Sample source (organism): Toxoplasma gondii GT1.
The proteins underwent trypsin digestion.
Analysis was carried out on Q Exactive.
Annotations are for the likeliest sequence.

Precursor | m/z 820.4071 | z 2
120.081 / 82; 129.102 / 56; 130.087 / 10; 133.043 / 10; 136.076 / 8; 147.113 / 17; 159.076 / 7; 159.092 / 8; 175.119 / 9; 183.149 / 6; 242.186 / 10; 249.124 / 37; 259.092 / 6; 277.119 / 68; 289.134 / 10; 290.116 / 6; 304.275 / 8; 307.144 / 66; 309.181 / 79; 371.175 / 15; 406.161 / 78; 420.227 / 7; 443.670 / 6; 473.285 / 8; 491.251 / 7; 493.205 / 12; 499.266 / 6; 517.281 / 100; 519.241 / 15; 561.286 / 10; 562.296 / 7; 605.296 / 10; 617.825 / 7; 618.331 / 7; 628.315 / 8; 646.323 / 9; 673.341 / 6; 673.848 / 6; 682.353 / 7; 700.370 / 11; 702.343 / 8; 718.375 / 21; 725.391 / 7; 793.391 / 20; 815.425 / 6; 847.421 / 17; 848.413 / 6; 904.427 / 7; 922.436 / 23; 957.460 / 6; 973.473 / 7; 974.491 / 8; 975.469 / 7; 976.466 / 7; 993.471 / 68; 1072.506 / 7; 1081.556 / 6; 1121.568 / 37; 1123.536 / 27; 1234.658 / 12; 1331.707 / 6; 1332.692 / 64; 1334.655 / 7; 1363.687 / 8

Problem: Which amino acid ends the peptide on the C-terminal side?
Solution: Lysine, i.e. K.

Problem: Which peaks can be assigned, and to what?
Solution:
147.113 y1 +K
307.144 y2 +C[Carbamidomethyl]
420.227 y3 +L
517.281 y4 +P
646.323 y5 +E
793.391 y6 +F
922.436 y7 +E
993.471 y8 +A
1121.568 y9 +K
561.286 y9^2+
1234.658 y10 +L
617.825 y10^2+
1363.687 y11 +E
682.353 y11^2+
277.119 b2 +FE
406.161 b3 +E
519.241 b4 +L
718.375 b6 +KA
847.421 b7 +E
1123.536 b9 +FE
129.102 y1-18
130.087 y1-17
289.134 y2-18
290.116 y2-17
628.315 y5-18
904.427 y7-18
975.469 y8-18
673.341 y11-18^2+
700.370 b6-18
249.124 a2
491.251 a4
242.186 LK internal
259.092 EE internal
371.175 PLC[Carbamidomethyl] internal
120.081 immonium F
133.043 immonium C(cam)
618.331 y10^2+ M+1
673.848 y11-18^2+ M+1
976.466 y8-18 M+1

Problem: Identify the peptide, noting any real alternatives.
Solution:
* FEELKAEFEPLC[Carbamidomethyl]K (confidence 0.99)

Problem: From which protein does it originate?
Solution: Heat shock protein HSP90 (TGGT1_288380, A0A125YVB6), residues 538 to 550.

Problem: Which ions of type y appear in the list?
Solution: y1, y2, y3, y4, y5, y6, y7, y8, y9, y10 and y11.